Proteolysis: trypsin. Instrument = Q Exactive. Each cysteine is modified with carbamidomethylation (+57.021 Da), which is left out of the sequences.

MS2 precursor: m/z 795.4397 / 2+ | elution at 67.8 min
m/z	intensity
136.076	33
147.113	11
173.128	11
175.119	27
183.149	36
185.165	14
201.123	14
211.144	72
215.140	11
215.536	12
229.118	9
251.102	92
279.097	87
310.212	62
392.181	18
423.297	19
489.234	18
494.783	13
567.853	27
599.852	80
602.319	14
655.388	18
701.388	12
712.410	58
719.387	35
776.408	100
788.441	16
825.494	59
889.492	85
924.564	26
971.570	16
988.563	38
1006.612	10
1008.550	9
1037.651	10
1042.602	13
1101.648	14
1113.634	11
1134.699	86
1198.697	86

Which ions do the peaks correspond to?
- y1+, 147.113
- y6+, 719.387
- y7+, 776.408
- y8+, 889.492
- y9+, 988.563
- y9++, 494.783
- y10+, 1101.648
- y11+, 1198.697
- y11++, 599.852
- b2+, 279.097
- b3+, 392.181
- b4+, 489.234
- b5+, 602.319
- b6+, 701.388
- y6-CH4SO+, 655.388
- y7-CH4SO+, 712.410
- y8-CH4SO+, 825.494
- y9-CH4SO+, 924.564
- y10-CH4SO+, 1037.651
- y11-CH4SO+, 1134.699
- y11-CH4SO++, 567.853
- a2+, 251.102
- int. LP-CO, 183.149
- int. LP, 211.144
- int. PLV, 310.212
- int. LPLV, 423.297
- imm. Y, 136.076

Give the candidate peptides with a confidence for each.
DYLPLVLGPTAM[Oxidation]RK (0.99)

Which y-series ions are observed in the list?
y1, y6, y7, y8, y9, y10 and y11.

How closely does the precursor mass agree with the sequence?
The m/z should be 795.4396 in theory, so the error is +0.1 ppm.

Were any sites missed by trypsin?
1 left uncut: after R13.

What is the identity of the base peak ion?
The signal at m/z 776.408 corresponds to y7+, namely the last 7 residues (GPTAMRK), charge 1+.